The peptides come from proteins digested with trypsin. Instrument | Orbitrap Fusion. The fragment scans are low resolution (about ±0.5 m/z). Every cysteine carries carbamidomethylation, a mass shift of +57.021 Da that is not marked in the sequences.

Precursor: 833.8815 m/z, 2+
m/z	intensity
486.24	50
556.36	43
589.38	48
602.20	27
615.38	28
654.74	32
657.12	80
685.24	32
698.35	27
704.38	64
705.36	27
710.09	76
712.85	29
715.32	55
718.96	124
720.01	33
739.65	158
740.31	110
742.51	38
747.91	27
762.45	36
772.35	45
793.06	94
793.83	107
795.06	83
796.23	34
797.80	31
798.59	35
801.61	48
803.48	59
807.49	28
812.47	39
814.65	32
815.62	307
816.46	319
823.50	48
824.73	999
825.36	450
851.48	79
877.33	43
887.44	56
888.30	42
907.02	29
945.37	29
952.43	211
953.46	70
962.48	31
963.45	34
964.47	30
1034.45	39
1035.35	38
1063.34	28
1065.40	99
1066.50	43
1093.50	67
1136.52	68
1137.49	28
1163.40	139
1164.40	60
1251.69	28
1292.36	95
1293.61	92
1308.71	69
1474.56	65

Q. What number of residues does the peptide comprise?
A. 15 residues.

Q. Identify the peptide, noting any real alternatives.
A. TEQGDALTFDGEIDR
Estimated confidence: very strong

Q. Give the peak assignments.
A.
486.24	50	unassigned
556.36	43	unassigned
589.38	48	y5
602.20	27	b6
615.38	28	unassigned
654.74	32	unassigned
657.12	80	unassigned
685.24	32	unassigned
698.35	27	b7-NH3
704.38	64	y6
705.36	27	y6 iso1
710.09	76	unassigned
712.85	29	unassigned
715.32	55	b7
718.96	124	y13^2
720.01	33	unassigned
739.65	158	unassigned
740.31	110	unassigned
742.51	38	unassigned
747.91	27	unassigned
762.45	36	unassigned
772.35	45	unassigned
793.06	94	unassigned
793.83	107	unassigned
795.06	83	unassigned
796.23	34	unassigned
797.80	31	unassigned
798.59	35	unassigned
801.61	48	unassigned
803.48	59	unassigned
807.49	28	unassigned
812.47	39	unassigned
814.65	32	unassigned
815.62	307	unassigned
816.46	319	b8
823.50	48	unassigned
824.73	999	prec-H2O^2
825.36	450	unassigned
851.48	79	y7
877.33	43	unassigned
887.44	56	unassigned
888.30	42	unassigned
907.02	29	unassigned
945.37	29	b9-H2O
952.43	211	y8
953.46	70	y8 iso1
962.48	31	unassigned
963.45	34	b9
964.47	30	unassigned
1034.45	39	unassigned
1035.35	38	unassigned
1063.34	28	unassigned
1065.40	99	y9
1066.50	43	y9 iso1
1093.50	67	unassigned
1136.52	68	y10
1137.49	28	y10 iso1
1163.40	139	unassigned
1164.40	60	unassigned
1251.69	28	y11
1292.36	95	unassigned
1293.61	92	unassigned
1308.71	69	y12
1474.56	65	b14-H2O

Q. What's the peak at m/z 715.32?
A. The peak at m/z 715.32 is the ion b7, which here means the first 7 residues (TEQGDAL), charge 1+.

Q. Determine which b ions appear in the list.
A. b6, b7, b8 and b9.

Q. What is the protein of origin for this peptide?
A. glucose-6-phosphate 1-epimerase (KP509_06G040600, A0A8T2UK60), residues 191 to 205.